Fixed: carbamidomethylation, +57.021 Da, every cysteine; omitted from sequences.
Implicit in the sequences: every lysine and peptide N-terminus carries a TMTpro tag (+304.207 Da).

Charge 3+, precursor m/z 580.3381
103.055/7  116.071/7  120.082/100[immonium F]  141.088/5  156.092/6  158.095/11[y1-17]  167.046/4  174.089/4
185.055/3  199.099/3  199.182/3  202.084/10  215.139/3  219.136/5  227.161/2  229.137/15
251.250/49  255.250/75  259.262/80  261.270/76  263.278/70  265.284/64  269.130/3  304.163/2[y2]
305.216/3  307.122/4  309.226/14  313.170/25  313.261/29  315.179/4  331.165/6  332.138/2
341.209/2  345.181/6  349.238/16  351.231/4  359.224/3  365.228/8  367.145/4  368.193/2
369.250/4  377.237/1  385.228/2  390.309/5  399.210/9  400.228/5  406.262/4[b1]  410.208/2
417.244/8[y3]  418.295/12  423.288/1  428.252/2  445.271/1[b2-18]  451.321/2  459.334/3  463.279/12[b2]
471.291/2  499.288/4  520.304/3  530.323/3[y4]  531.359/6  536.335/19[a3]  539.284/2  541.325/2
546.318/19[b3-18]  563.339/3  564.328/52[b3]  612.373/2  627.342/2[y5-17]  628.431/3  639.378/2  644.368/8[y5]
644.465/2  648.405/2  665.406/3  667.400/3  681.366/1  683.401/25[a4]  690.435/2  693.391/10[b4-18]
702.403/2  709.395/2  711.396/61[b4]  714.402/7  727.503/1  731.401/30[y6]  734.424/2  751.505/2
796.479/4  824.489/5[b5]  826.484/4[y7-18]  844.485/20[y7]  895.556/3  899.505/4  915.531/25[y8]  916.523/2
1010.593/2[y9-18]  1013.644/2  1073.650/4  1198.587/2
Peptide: TGTFIALSNILER
Match probability: 0.99
Alternative assignments: none
Modified residues: only the fixed ones
Precursor error: -1.4 ppm
Neutral mass: 1737.992 Da

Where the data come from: Derived from Cricetulus griseus. Recorded for this sample: run type: fraction series; strain: CHO-K1 GS; material: cells; extract: tryptic peptides, high pH reversed-phase fraction; fraction: fraction 4. The protease used was trypsin. Data were collected on timsTOF Pro.